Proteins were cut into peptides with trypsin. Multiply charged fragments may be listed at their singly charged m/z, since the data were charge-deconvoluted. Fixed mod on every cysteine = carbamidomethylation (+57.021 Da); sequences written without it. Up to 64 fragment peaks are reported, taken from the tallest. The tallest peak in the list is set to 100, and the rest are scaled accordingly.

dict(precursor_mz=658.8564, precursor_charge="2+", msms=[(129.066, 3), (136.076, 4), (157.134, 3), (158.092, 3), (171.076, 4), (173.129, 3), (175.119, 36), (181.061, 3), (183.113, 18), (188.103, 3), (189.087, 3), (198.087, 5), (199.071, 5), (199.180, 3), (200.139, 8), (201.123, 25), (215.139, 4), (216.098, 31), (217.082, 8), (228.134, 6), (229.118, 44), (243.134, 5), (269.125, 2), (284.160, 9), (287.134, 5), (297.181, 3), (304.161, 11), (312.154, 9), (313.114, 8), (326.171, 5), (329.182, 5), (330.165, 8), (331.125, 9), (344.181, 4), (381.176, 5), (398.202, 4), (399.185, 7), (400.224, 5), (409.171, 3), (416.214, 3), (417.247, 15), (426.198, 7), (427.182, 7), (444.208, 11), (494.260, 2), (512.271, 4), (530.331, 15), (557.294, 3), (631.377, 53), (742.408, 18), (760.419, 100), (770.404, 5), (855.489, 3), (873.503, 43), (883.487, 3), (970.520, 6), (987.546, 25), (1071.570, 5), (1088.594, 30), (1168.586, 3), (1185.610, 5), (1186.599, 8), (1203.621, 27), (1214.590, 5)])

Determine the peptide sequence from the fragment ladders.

The precursor is at m/z 658.8564, its charge is 2+, and its neutral mass is 1315.698 Da.

From a start of water plus a proton (19.018), the y ions read from the C-terminal end:
y1 175.119: +156.101 = R
y2 304.161: +129.042 = E
y3 417.247: +113.086 = L/I
y4 530.331: +113.084 = L/I
y5 631.377: +101.046 = T
y6 760.419: +129.042 = E
y7 873.503: +113.084 = L/I
y8 987.546: +114.043 = N
y9 1088.594: +101.048 = T
y10 1203.621: +115.027 = D
The last y ion falls 113.08 short of MH+, which corresponds to L/I

The b ions, taken from the N-terminus, build up from a proton (1.007):
b2 229.118: +228.111 = a gap that may be D + L/I, or E + V, or M + P (this step gives no order)
b3 330.165: +101.047 = T
b4 444.208: +114.043 = N
b5 557.294: +113.086 = L/I

IDTNIETLLER matches; calculated mass 1315.698 Da. These steps cannot tell L from I.

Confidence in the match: 99%
Assignments: y_1-17 (158.092), y_1 (175.119), internal TN-28 (188.103), internal DT-28 (189.087), internal TN-18 (198.087), internal DT-18 (199.071), internal NI-28 (200.139), a_2 (201.123), internal TL (215.139), internal TN (216.098), internal DT (217.082), internal NI (228.134), b_2 (229.118), internal IE (243.134), y_2-17 (287.134), y_2 (304.161), b_3-18 (312.154), internal DTN-18 (313.114), internal IET-18 (326.171), internal TNI (329.182), b_3 (330.165), internal DTN (331.125), internal IET (344.181), a_4 (416.214), y_3 (417.247), b_4-18 (426.198), b_4-17 (427.182), b_4 (444.208), y_4 (530.331), b_5 (557.294), y_5 (631.377), y_6-18 (742.408), y_6 (760.419), y_7-18 (855.489), y_7 (873.503), y_8-17 (970.520), y_8 (987.546), y_9-17 (1071.570), y_9 (1088.594), y_10-18 (1185.610), y_10-17 (1186.599), y_10 (1203.621)